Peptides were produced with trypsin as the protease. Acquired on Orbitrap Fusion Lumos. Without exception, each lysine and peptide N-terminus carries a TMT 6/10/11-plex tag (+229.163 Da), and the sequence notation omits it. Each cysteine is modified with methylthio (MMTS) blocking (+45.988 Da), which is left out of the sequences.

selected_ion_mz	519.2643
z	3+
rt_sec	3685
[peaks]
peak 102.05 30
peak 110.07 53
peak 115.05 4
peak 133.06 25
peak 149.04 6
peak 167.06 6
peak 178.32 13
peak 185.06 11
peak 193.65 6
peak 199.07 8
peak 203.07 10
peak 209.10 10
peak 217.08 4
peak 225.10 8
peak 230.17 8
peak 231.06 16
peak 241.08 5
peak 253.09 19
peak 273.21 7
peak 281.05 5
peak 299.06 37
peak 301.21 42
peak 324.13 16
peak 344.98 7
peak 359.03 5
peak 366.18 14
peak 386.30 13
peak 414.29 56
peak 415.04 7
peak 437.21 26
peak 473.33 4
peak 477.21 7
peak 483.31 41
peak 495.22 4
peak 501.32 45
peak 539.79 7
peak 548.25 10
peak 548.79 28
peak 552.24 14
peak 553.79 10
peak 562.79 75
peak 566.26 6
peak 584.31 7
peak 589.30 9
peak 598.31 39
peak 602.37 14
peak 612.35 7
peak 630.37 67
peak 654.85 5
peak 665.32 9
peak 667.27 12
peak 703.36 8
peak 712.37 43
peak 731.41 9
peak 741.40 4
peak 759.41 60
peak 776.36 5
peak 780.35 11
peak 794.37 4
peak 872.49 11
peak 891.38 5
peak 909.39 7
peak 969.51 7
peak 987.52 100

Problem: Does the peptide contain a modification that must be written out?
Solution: No.

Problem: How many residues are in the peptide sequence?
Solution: Residues: 12.

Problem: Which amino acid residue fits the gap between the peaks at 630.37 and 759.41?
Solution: Measured gap 129.04 versus residue mass 129.04: a match to glutamate (E).

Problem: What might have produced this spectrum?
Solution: {"AISEELDHALND": 0.99}

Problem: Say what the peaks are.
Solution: 102.05 immonium E | 110.07 immonium H | 199.07 SE-H2O internal | 209.10 HA internal | 217.08 SE internal | 225.10 DH-CO internal | 230.17 tag ion | 231.06 y_2-NH3 | 253.09 DH internal | 273.21 a_1 | 301.21 b_1 | 324.13 DHA internal | 366.18 LDH internal | 386.30 a_2 | 414.29 b_2 | 437.21 LDHA internal | 473.33 a_3 | 483.31 b_3-H2O | 495.22 ELDH internal | 501.32 b_3 | 552.24 y_5-NH3 | 553.79 b_8-H2O++ | 562.79 b_8++ | 589.30 b_9-H2O++ | 598.31 b_9++ | 602.37 a_4 | 612.35 b_4-H2O | 630.37 b_4 | 654.85 b_10++ | 667.27 y_6-NH3 | 703.36 b_11-NH3++ | 731.41 a_5 | 741.40 b_5-H2O | 759.41 b_5 | 780.35 y_7-NH3 | 872.49 b_6 | 909.39 y_8-NH3 | 969.51 b_7-H2O | 987.52 b_7

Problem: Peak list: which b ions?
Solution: b1, b2, b3, b4, b5, b6, b7, b8, b9 and b10.

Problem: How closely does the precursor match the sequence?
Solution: m/z (calc) = 519.2649; error = -1.1 ppm.